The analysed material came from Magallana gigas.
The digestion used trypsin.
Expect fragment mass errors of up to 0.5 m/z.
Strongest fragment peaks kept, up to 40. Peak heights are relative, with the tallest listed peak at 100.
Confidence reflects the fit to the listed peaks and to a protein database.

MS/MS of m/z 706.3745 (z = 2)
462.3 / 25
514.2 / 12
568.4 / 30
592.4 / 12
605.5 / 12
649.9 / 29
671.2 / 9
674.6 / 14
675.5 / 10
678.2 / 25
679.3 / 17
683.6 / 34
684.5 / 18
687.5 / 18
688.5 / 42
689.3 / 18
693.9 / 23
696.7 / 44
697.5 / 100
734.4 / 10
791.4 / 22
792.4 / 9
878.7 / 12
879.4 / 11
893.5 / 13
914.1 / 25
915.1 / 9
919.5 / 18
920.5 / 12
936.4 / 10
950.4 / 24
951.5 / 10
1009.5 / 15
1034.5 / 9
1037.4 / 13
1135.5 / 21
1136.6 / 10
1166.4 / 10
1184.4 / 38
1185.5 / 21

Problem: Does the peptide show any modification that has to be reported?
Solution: No, none.

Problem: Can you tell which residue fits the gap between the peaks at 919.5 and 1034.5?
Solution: It works out to 115.0, which fits aspartate (D) (residue mass 115.0).

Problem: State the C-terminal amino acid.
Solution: Lysine (K).

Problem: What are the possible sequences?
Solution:
1. IYTDKITDLAMK: 0.90

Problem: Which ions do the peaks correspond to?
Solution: 462.3 y4; 568.4 y10++; 649.9 y11++; 678.2 y6; 697.5 precursor-H2O++; 734.4 b6; 791.4 y7; 792.4 y7 13C; 919.5 y8; 920.5 y8 13C; 950.4 b8; 951.5 b8 13C; 1034.5 y9; 1135.5 y10; 1136.6 y10 13C

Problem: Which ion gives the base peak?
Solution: m/z: 697.5 | Ion: precursor-H2O++ | Description: the whole peptide after loss of water

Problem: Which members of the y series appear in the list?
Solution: y4, y6, y7, y8, y9, y10 and y11.

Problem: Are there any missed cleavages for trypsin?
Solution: Yes, 1: after K5.